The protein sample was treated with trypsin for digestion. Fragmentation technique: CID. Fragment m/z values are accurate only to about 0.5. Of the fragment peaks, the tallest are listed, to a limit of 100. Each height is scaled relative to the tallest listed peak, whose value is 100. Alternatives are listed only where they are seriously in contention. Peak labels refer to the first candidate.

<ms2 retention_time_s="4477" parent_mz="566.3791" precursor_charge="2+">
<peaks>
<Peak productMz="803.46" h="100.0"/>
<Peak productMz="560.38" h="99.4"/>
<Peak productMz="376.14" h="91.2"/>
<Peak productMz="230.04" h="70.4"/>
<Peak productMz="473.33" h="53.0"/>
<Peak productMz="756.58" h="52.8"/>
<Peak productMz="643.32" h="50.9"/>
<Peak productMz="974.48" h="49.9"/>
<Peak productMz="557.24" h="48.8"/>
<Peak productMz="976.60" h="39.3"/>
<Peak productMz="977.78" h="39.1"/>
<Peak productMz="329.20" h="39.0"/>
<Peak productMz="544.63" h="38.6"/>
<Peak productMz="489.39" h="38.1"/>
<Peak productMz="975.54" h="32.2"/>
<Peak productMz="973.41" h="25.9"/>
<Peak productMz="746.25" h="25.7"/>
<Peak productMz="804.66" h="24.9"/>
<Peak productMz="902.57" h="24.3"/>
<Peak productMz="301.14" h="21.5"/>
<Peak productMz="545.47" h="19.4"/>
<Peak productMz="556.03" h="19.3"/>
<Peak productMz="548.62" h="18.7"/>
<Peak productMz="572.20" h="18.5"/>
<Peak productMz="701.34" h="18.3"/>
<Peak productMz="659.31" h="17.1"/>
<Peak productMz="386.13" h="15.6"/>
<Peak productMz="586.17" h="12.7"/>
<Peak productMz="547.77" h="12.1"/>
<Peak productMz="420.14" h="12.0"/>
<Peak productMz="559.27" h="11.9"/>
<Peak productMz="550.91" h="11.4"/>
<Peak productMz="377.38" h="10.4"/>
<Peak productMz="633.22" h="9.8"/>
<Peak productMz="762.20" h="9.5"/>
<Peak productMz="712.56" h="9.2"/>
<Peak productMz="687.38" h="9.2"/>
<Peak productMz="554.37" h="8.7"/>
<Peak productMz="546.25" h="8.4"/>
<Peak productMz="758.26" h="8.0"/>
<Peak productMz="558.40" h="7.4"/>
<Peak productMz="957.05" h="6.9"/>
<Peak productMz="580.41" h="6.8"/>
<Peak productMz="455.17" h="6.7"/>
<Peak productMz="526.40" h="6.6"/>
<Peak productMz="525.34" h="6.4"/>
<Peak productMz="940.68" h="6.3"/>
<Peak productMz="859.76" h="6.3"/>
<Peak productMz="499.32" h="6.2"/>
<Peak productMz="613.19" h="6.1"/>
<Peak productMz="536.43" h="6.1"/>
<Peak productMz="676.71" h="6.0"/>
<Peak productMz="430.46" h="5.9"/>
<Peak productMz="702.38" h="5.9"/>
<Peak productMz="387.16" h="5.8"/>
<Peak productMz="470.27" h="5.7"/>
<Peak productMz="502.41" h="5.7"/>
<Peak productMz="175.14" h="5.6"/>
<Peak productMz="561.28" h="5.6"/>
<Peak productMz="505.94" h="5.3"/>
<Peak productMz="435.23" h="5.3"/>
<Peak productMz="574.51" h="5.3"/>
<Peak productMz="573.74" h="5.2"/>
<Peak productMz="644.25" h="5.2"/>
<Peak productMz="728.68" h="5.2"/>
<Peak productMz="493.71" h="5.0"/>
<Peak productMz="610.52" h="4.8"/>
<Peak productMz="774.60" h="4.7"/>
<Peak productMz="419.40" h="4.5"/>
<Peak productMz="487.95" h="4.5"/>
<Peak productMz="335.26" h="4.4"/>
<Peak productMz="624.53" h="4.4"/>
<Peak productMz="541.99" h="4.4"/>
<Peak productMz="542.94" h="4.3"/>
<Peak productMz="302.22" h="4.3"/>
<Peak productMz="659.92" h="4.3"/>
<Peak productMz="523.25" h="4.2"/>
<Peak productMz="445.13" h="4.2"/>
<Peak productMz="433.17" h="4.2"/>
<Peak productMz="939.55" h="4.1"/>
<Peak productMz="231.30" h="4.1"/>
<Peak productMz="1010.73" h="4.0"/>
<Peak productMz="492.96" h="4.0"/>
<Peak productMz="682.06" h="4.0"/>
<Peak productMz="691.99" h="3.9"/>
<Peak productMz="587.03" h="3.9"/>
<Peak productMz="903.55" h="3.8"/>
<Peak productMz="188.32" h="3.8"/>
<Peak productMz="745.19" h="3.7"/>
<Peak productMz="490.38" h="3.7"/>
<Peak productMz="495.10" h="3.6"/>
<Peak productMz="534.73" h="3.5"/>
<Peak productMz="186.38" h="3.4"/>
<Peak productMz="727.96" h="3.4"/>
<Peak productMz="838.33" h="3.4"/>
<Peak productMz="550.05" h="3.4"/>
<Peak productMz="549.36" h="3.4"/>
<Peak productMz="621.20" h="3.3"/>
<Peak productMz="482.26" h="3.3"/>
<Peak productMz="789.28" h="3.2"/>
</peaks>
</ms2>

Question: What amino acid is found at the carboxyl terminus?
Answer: Lysine, i.e. K.

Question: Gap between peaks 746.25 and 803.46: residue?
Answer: The separation is 57.21, consistent with glycine (G) at residue mass 57.02.

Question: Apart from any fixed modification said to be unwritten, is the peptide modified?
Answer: Yes, modified as follows: a TMT 6/10/11-plex tag on the N-terminus and a TMT 6/10/11-plex tag on K7.

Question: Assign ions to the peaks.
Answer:
301.14	a1
329.20	b1
376.14	y1
386.13	b2
387.16	b2+i
455.17	b3-H2O
473.33	b3
489.39	y2
490.38	y2+i
554.37	b4-H2O
557.24	precursor-H2O^2
560.38	y3
561.28	y3+i
572.20	b4
643.32	b5
644.25	b5+i
659.31	y4
746.25	y5
756.58	b6
803.46	y6

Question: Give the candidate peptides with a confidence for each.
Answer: (tmt)-VGSVAIK(tmt) [0.99]

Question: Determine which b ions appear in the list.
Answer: b1, b2, b3, b4, b5 and b6.